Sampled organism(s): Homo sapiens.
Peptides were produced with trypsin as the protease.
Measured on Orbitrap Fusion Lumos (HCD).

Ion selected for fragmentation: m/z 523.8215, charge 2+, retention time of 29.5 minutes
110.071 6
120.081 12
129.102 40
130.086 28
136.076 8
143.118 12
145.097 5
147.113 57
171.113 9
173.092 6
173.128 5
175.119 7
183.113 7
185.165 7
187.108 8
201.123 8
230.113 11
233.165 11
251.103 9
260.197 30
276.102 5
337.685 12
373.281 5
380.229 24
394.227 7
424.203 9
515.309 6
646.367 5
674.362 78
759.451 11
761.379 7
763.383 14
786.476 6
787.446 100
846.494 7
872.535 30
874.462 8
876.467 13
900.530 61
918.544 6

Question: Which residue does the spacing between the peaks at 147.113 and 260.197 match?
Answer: A difference of 113.084 is observed; it matches leucine or isoleucine (L/I), residue mass 113.084.

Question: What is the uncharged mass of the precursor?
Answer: Neutral mass = 2 × (m/z − 1.00728) = 1045.628 Da.

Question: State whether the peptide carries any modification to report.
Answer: No, none to report.

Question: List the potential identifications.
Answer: FIRQEIIK
Match confidence: fairly confident, 95%
Other candidates: none in contention

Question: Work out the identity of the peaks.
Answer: F immonium (120.081), y1-H2O (129.102), y1-NH3 (130.086), y1 (147.113), a2 (233.165), y2 (260.197), b5 2+ (337.685), y3 (373.281), b6 2+ (394.227), parent-NH3 2+ (515.309), a5 (646.367), b5 (674.362), a6 (759.451), y6 (786.476), b6 (787.446), a7 (872.535), b7 (900.530)

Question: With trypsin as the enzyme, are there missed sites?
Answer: 1 missed, following R3.

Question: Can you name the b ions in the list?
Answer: b5, b6 and b7.